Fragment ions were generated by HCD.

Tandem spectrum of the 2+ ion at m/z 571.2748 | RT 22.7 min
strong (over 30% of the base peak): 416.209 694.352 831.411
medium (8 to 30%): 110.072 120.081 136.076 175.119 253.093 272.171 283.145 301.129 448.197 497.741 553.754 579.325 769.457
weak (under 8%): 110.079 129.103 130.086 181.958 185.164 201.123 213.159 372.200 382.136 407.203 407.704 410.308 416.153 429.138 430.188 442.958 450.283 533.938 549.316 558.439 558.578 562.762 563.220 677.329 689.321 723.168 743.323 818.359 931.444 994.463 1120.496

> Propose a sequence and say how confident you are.
FYHDEFKR, probability 0.99

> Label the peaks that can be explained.
m/z 175.12: y1
m/z 450.28: y3
m/z 579.33: y4
m/z 694.35: y5
m/z 831.41: y6
m/z 416.21: y6^2
m/z 497.74: y7^2
m/z 448.20: b3
m/z 563.22: b4
m/z 677.33: y5-17
m/z 407.20: y6-18^2
m/z 430.19: b3-18
m/z 283.15: a2
m/z 562.76: precursor-17^2
m/z 253.09: int. HD
m/z 301.13: int. YH
m/z 382.14: int. HDE
m/z 110.07: imm H
m/z 120.08: imm F
m/z 136.08: imm Y